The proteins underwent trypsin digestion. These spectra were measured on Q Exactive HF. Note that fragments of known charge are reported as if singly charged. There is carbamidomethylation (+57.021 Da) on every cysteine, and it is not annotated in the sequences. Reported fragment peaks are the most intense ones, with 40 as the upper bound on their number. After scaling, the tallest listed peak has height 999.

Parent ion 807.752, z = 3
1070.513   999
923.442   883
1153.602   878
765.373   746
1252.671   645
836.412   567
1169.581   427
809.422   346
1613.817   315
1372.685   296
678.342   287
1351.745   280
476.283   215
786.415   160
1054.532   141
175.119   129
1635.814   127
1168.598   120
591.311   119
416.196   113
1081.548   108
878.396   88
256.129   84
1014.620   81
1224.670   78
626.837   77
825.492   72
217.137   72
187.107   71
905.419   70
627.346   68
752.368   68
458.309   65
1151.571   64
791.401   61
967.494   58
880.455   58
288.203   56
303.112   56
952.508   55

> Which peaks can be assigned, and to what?
y1 at 175.119, y2 at 288.203, y4 at 476.283, y5 at 591.311, y6 at 678.342, y7 at 765.373, y8 at 836.412, y9 at 923.442, y10 at 1070.513, y11 at 1169.581, b2 at 187.107, b7 at 786.415, b11 at 1153.602, b12 at 1252.671, b12(2+) at 626.837, b13 at 1351.745, y11-H2O at 1151.571, y16-H2O(2+) at 809.422, b3-H2O at 256.129, a12 at 1224.670

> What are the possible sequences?
VSSVIYHPAQAVVFSASSDSTIR
Confidence in the match: 99%

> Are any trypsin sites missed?
None present.

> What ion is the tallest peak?
What appears at m/z 1070.513 is y10, namely the last 10 residues (FSASSDSTIR), charge 1+.

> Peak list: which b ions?
b2, b7, b11, b12 and b13.

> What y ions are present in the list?
y1, y2, y4, y5, y6, y7, y8, y9, y10 and y11.